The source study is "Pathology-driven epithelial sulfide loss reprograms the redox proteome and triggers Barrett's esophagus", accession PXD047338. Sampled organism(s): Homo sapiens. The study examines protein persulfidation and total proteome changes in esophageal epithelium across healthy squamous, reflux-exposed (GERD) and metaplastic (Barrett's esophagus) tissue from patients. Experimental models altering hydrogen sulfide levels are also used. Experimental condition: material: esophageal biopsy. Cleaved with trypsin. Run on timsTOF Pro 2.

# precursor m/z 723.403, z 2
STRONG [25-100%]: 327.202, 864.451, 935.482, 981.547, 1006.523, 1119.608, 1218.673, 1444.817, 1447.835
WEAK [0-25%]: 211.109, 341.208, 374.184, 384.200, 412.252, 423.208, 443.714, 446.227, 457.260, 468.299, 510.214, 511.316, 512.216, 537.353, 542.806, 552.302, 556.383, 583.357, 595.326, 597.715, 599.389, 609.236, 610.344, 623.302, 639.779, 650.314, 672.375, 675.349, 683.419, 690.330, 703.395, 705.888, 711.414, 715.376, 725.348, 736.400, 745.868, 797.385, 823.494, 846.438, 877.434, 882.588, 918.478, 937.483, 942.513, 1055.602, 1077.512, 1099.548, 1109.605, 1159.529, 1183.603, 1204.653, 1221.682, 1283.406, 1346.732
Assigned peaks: nothing assigned
Likeliest peptide: unassigned
Measured neutral mass: 1444.791 Da